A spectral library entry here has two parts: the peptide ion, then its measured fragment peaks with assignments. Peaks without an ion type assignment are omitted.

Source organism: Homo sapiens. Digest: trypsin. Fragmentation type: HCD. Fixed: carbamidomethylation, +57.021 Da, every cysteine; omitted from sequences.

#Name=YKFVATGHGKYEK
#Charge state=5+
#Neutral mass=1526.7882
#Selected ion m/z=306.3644
M/Z;int;label
110.071;32.8;Imm-H
120.081;86.0;Imm-F
129.102;81.5;y1-H2O
130.086;17.8;y1-NH3
136.075;100.0;Imm-Y
145.097;10.0;int. AT-CO
147.112;21.4;y1
167.092;6.8;int. GH-CO
173.092;5.2;int. AT
195.087;15.7;int. GH
219.148;11.6;int. FV-CO
247.143;17.7;int. FV
254.469;5.4;y6³⁺
275.137;10.8;b2-NH3
292.165;9.2;b2
296.134;5.8;int. TGH
372.194;8.8;y6-H2O²⁺
375.239;5.3;int. KFV
381.200;26.5;y6²⁺
409.710;29.1;y7²⁺
451.229;11.7;y8-H2O²⁺
460.234;39.9;y8²⁺
486.746;5.4;y9-H2O²⁺
495.753;14.8;y9²⁺
624.333;22.9;y5
$$$$
Probability correct: 0.99

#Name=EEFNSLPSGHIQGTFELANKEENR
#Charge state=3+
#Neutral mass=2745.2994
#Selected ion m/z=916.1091
M/Z;int;label
231.096;6.2;a2
241.083;4.6;b2-H2O
259.092;11.2;b2
262.118;9.8;int. FN
289.161;4.0;y2
331.140;5.1;int. FNS-H2O
349.150;3.4;int. FNS
379.172;5.1;int. PSGH
418.204;3.7;y3
492.254;10.0;int. PSGHI
502.198;3.3;b4-H2O
589.225;10.7;b5-H2O
607.238;4.4;b5
789.383;8.8;y6
860.417;10.5;y7
893.450;4.3;y15²⁺
910.113;3.9;precursor-H2O³⁺
910.429;17.8;precursor-NH3³⁺
921.956;4.0;y16²⁺
973.500;9.4;y8
1004.988;9.9;y18-H2O²⁺
1005.492;15.5;y18-NH3²⁺
1014.001;100.0;y18²⁺
1070.548;10.3;y19²⁺
1102.554;3.7;y9
1114.052;8.0;y20²⁺
1171.086;5.2;y21²⁺
1171.579;11.1;y21²⁺ iso1
1244.613;10.3;y22²⁺
1249.595;3.7;y10
1407.693;9.0;y12
1518.726;3.5;y13-NH3
1535.740;9.8;y13
$$$$
Probability correct: 0.99

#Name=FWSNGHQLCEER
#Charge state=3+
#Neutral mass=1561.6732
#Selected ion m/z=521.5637
M/Z;int;label
101.071;2.0;Imm-Q
102.055;3.7;Imm-E
110.071;16.7;Imm-H
120.081;100.0;Imm-F
159.091;20.0;Imm-W
167.093;2.1;int. GH-CO
175.118;12.3;y1
195.088;6.4;int. GH
202.082;2.0;int. SN
274.118;5.5;int. WS
304.160;15.2;y2
306.159;26.1;a2
334.155;8.1;b2
396.160;6.7;int. SNGH
433.204;3.5;y3
486.221;12.5;y7²⁺
506.213;2.1;y8-NH3²⁺
514.731;9.1;y8²⁺
571.754;7.9;y9²⁺
593.233;16.3;y4
606.264;5.0;y10-H2O²⁺
606.756;16.4;y10-NH3²⁺
615.267;43.1;y10²⁺
699.798;12.2;y11-NH3²⁺
706.315;24.8;y5
708.311;12.8;y11²⁺
817.348;5.7;y6-NH3
834.374;29.3;y6
1028.446;4.6;y8
$$$$
Probability correct: 0.99

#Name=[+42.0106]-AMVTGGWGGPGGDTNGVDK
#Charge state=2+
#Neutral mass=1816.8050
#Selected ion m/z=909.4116
M/Z;int;label
129.103;8.1;y1-H2O
147.113;9.1;y1
159.092;9.8;Imm-W
201.124;10.1;int. VT
245.095;68.6;b2
262.140;32.3;y2
315.167;4.5;int. VTGG
316.169;17.3;a3
332.164;7.7;int. MVT
344.164;71.6;b3
402.175;5.1;int. TGGW
418.230;12.6;y4
427.201;13.7;b4-H2O
445.212;41.8;b4
480.224;4.4;y10²⁺
484.222;32.5;b5-H2O
502.233;10.7;b5
532.274;9.0;y5
542.225;4.5;int. PGGDTN
559.255;38.0;b6
633.322;24.8;y6
737.828;5.0;y16²⁺
738.332;5.0;y16²⁺ iso1
745.332;8.2;b7
748.351;7.4;y7
802.358;11.5;b8
805.368;10.8;y8
862.386;4.5;y9
942.420;5.4;y10-NH3
959.443;51.7;y10
998.452;5.2;y11-H2O
999.448;5.4;y11-NH3
1016.463;44.5;y11
1055.474;6.6;y12-H2O
1056.464;6.1;y12-NH3
1073.486;100.0;y12
1259.570;18.9;y13
1316.585;18.7;y14
1373.613;32.7;y15
1474.656;24.7;y16
$$$$
Probability correct: 0.99